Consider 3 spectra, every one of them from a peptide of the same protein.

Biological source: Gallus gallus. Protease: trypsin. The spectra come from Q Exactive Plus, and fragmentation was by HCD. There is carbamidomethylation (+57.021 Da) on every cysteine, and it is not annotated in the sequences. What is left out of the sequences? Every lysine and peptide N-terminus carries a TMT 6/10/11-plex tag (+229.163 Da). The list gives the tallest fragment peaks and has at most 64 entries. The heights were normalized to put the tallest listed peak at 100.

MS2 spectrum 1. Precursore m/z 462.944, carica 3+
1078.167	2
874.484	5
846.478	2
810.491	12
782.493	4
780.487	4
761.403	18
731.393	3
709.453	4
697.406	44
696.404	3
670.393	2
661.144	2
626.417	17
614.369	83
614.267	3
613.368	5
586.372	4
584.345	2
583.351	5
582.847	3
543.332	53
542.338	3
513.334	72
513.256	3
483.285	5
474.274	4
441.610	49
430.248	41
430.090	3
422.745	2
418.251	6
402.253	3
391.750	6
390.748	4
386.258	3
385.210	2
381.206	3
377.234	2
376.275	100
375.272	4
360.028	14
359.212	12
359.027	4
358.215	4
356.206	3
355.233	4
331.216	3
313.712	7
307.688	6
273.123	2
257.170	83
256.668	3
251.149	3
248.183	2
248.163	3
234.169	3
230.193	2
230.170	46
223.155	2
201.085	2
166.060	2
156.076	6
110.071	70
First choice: EAIAM[Oxidation]LHK
Confidence in the match: 99%
Peak labels: y1 at 376.275, b4 at 614.369, y2 2+ at 257.170, y2 at 513.334, imm H at 110.071, b3 at 543.332, parent-CH4SO 3+ at 441.610, intact tag at 230.170, b5-CH4SO at 697.406, b2 at 430.248, b5 at 761.403, y3 at 626.417, b6-CH4SO at 810.491, b1 at 359.212, y3 2+ at 313.712, b6 at 874.484, y5-CH4SO 2+ at 390.748, a4 at 586.372, y4-CH4SO at 709.453, y5-CH4SO at 780.487, a2 at 402.253, a1 at 331.216, int. LH at 251.149, y5 2+ at 422.745, int. LH-CO at 223.155

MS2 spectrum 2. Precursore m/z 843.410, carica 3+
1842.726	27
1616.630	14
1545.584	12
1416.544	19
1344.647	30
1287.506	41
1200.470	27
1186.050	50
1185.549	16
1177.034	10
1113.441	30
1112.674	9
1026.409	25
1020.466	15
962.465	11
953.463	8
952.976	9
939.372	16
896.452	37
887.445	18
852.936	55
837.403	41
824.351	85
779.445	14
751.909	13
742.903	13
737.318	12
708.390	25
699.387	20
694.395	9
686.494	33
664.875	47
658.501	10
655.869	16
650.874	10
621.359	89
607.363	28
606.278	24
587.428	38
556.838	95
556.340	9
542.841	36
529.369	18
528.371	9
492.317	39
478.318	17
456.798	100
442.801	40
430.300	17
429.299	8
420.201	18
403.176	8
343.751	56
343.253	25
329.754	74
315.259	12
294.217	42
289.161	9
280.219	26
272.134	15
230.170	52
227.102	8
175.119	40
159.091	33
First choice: KVPEAEESSSSDSMWMNR
Confidence in the match: 99%
Peak labels: b4 2+ at 456.798, b6 2+ at 556.838, b7 2+ at 621.359, y6 at 824.351, b2 2+ at 343.751, b12 2+ at 852.936, intact tag at 230.170, b8 2+ at 664.875, b1 2+ at 294.217, parent-H2O 3+ at 837.403, y11 at 1287.506, y1 at 175.119, b5 2+ at 492.317, b1 at 587.428, b13 2+ at 896.452, imm W at 159.091, b2 at 686.494, y9 at 1113.441, y16 at 1842.726, y10 at 1200.470, y8 at 1026.409, b9 2+ at 708.390, y4 at 606.278, b9-H2O 2+ at 699.387, y12 at 1416.544, b13-H2O 2+ at 887.445, y3 at 420.201, b8-H2O 2+ at 655.869, y7 at 939.372, y2-NH3 at 272.134, y14 at 1616.630, b10 2+ at 751.909, b10-H2O 2+ at 742.903, y13 at 1545.584, y5 at 737.318, a2 at 658.501, y2 at 289.161, b6 at 1112.674, b14-H2O 2+ at 952.976, b14-NH3 2+ at 953.463, int. PE at 227.102, y3-NH3 at 403.176

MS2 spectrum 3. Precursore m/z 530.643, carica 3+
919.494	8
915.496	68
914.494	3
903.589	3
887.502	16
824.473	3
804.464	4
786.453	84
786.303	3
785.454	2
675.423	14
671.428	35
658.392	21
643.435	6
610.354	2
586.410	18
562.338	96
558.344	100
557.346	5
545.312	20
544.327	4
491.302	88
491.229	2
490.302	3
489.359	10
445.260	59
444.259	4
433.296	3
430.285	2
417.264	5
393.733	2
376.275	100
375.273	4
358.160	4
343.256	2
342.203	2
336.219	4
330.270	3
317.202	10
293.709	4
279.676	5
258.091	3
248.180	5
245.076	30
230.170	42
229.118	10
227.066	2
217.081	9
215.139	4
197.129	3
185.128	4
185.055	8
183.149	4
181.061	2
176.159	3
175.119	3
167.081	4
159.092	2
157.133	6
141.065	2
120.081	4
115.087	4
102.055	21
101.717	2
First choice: SQLIDELADK
Confidence in the match: 99%
Peak labels: b3 at 558.344, y1 at 376.275, y3 at 562.338, y2 at 491.302, b5 at 786.453, b6 at 915.496, b2 at 445.260, intact tag at 230.170, b4 at 671.428, int. DE at 245.076, imm E at 102.055, y4-NH3 at 658.392, y3-NH3 at 545.312, a6 at 887.502, y4 at 675.423, int. ID at 229.118, b1 at 317.202, int. DE-CO at 217.081, y6 at 919.494, int. LA-CO at 157.133, a4 at 643.435, a2 at 417.264, int. IDE at 358.160, int. LA at 185.128, y5 at 804.464, y3-H2O at 544.327, y5-H2O 2+ at 393.733, int. DE-H2O at 227.066, int. LID at 342.203

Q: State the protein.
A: Cohesin subunit SA (STAG2, A0A8V0YJI9).

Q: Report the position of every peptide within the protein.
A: SQLIDELADK (652-661), EAIAMLHK (965-972), KVPEAEESSSSDSMWMNR (1080-1097).

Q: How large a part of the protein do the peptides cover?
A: Residues covered: 36; residues in the protein: 1260; coverage: 3%.